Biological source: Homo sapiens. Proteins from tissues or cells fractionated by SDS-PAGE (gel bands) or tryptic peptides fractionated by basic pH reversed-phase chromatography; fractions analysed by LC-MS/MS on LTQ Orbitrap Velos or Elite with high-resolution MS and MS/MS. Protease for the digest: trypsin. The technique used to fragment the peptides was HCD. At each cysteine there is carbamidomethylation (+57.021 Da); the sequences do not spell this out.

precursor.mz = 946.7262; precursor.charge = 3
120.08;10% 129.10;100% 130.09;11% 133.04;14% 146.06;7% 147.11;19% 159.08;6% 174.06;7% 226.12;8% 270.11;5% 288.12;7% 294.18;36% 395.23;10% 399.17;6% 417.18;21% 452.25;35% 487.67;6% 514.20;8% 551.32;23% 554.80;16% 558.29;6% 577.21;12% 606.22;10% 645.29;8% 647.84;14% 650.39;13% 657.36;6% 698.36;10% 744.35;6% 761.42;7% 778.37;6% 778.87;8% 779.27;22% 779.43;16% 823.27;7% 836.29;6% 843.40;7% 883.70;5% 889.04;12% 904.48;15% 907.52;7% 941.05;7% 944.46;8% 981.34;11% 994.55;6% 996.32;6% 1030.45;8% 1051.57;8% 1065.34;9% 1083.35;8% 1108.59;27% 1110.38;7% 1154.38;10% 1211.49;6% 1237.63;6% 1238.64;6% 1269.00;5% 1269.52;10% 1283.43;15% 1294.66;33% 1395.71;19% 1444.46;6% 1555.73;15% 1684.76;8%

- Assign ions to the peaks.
  147.11 y(1); 294.18 y(2); 395.23 y(3); 452.25 y(4); 551.32 y(5); 650.39 y(6); 779.43 y(7); 907.52 y(8); 994.55 y(9); 1051.57 y(10); 1108.59 y(11); 554.80 y(11)^2; 1237.63 y(12); 1294.66 y(13); 647.84 y(13)^2; 1395.71 y(14); 698.36 y(14)^2; 1555.73 y(15); 778.37 y(15)^2; 1684.76 y(16); 1030.45 y(20)^2; 779.27 b(6); 836.29 b(7); 996.32 b(8); 1083.35 b(9); 1154.38 b(10); 1283.43 b(11); 129.10 y(1)-18; 130.09 y(1)-17; 761.42 y(7)-18; 1065.34 b(9)-18; 941.05 prec-17^3; 159.08 internal SA; 270.11 internal SAE-18; 288.12 internal SAE; 120.08 F immonium; 133.04 C(cam) immonium; 778.87 y(15)^2 iso1; 1238.64 y(12) iso1

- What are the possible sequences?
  {"(+43.01)-MKDCSNGCSAECTGEGGSKEVVGTFK": 0.99}